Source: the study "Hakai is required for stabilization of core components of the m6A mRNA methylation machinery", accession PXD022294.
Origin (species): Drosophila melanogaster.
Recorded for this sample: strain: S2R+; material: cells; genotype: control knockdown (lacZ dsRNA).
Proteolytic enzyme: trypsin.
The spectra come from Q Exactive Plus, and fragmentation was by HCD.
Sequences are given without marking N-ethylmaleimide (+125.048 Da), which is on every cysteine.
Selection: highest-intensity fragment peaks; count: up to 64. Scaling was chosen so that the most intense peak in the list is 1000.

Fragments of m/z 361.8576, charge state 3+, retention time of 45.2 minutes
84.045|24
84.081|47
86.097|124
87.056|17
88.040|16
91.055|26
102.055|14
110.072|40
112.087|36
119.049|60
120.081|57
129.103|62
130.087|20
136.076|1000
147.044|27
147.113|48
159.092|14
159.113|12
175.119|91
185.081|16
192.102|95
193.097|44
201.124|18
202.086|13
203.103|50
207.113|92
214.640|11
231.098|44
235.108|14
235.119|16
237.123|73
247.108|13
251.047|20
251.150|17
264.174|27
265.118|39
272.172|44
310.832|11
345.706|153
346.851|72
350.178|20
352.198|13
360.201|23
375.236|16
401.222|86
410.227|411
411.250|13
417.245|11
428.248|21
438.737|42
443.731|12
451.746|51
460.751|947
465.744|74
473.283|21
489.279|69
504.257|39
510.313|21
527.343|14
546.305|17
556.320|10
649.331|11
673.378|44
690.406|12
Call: YTEYVRPR [0.99]
Mods: none
Monoisotopic mass: 1082.5509 Da
Bonds covered: 7 of 7
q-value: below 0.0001
Protein: phosphoinositide 5-phosphatase (Synj, Q5U0V7)
Protein positions: 529-536
Taxon: Drosophila melanogaster
Measured neutral mass: 1082.551 Da
Order not fixed by the main ion series: none
Ion assignments:
84.045|24 [immonium E-H2O]
84.081|47 [n/a]
86.097|124 [n/a]
87.056|17 [n/a]
88.040|16 [n/a]
91.055|26 [n/a]
102.055|14 [immonium E]
110.072|40 [n/a]
112.087|36 [immonium R-NH3]
119.049|60 [n/a]
120.081|57 [n/a]
129.103|62 [n/a]
130.087|20 [n/a]
136.076|1000 [immonium Y]
147.044|27 [n/a]
147.113|48 [n/a]
159.092|14 [n/a]
159.113|12 [n/a]
175.119|91 [y1]
185.081|16 [n/a]
192.102|95 [n/a]
193.097|44 [n/a]
201.124|18 [n/a]
202.086|13 [n/a]
203.103|50 [internal TE-CO]
207.113|92 [n/a]
214.640|11 [y3++]
231.098|44 [internal TE]
235.108|14 [n/a]
235.119|16 [n/a]
237.123|73 [a2]
247.108|13 [b2-H2O]
251.047|20 [n/a]
251.150|17 [n/a]
264.174|27 [y4++]
265.118|39 [b2]
272.172|44 [y2]
310.832|11 [n/a]
345.706|153 [y5++]
346.851|72 [n/a]
350.178|20 [n/a]
352.198|13 [n/a]
360.201|23 [n/a]
375.236|16 [n/a]
401.222|86 [y6-H2O++]
410.227|411 [y6++]
411.250|13 [y3-NH3]
417.245|11 [n/a]
428.248|21 [n/a]
438.737|42 [n/a]
443.731|12 [n/a]
451.746|51 [y7-H2O++]
460.751|947 [y7++]
465.744|74 [n/a]
473.283|21 [n/a]
489.279|69 [n/a]
504.257|39 [n/a]
510.313|21 [y4-NH3]
527.343|14 [y4]
546.305|17 [n/a]
556.320|10 [n/a]
649.331|11 [n/a]
673.378|44 [y5-NH3]
690.406|12 [y5]